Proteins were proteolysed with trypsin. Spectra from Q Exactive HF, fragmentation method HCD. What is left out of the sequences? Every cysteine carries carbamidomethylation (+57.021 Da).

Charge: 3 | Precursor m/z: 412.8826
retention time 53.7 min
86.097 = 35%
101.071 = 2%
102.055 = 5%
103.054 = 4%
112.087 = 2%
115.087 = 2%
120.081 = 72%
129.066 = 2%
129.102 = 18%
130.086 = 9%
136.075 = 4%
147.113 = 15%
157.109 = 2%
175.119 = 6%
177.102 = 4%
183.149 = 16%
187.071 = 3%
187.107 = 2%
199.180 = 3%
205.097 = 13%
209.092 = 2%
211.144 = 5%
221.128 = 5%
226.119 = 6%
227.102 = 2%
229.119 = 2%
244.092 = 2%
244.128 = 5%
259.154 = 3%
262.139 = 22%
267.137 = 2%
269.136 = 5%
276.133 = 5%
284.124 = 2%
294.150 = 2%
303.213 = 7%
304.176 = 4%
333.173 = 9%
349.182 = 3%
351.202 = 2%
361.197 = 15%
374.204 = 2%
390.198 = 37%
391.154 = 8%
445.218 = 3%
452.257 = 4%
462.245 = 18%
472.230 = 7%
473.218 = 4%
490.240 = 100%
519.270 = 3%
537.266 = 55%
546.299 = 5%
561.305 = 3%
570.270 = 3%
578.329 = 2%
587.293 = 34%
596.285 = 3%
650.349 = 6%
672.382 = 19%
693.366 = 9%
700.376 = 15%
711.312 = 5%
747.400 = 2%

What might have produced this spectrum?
{"RFGEPIFGADK": "99%"}

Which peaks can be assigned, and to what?
86.10 → immonium L/I
101.07 → internal GA-CO
102.06 → immonium E
112.09 → immonium R-NH3
120.08 → immonium F
129.07 → internal GA
129.10 → y1-H2O
130.09 → y1-NH3
147.11 → y1
177.10 → internal FG-CO
183.15 → internal PI-CO
187.07 → internal GE
205.10 → internal FG
209.09 → internal EP-H2O
211.14 → internal PI
227.10 → internal EP
244.09 → internal GAD
244.13 → y2-H2O
262.14 → y2
269.14 → y5++
276.13 → internal FGA
284.12 → internal GEP
294.15 → b5++
304.18 → b2
333.17 → y3
361.20 → b3
374.20 → y7++
390.20 → y4
462.25 → a4
472.23 → b4-H2O
473.22 → b4-NH3
490.24 → b4
537.27 → y5
570.27 → b5-NH3
587.29 → b5
650.35 → y6
672.38 → a6
700.38 → b6
747.40 → y7